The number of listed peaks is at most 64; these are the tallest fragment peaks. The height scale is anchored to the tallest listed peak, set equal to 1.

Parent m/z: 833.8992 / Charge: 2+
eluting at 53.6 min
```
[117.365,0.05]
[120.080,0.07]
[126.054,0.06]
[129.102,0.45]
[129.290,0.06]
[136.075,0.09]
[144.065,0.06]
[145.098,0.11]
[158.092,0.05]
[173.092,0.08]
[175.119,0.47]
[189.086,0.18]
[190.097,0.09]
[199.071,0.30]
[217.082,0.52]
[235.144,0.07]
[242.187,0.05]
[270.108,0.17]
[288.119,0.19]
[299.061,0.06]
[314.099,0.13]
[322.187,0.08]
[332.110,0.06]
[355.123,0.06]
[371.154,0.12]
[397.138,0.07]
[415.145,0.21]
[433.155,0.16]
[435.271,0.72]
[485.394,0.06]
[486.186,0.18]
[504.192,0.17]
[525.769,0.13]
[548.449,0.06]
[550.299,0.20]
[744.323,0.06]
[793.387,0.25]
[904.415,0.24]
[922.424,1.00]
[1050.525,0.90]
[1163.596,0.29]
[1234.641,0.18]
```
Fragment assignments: 175.119 -> y1, 322.187 -> y2, 435.271 -> y3, 550.299 -> y4, 793.387 -> y6, 922.424 -> y7, 1050.525 -> y8, 525.769 -> y8^2, 1163.596 -> y9, 1234.641 -> y10, 217.082 -> b2, 332.110 -> b3, 433.155 -> b4, 504.192 -> b5, 158.092 -> y1-NH3, 904.415 -> y7-H2O, 199.071 -> b2-H2O, 314.099 -> b3-H2O, 415.145 -> b4-H2O, 486.186 -> b5-H2O, 189.086 -> a2, 145.098 -> internal TA-CO, 173.092 -> internal TA, 242.187 -> internal LK, 270.108 -> internal DTA-H2O, 288.119 -> internal DTA, 120.080 -> imm F
Likeliest peptide: DTDTALKENEDIFR 0.99
Mods: none; Molecular formula: C70H111N19O28; Explained intensity: 83%; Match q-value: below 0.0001; From protein: FeS assembly protein SufB (sufB, A0A0B6ASY4); Position in protein: 145-158; Neutral mass: 1665.784 Da

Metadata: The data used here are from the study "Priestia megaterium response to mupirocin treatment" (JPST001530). Sample source (organism): Priestia megaterium NBRC 15308 = ATCC 14581. Recorded for this sample: strain: NBRC 15308 (ATCC 14581). Enzyme: trypsin. The spectra were recorded on Q Exactive.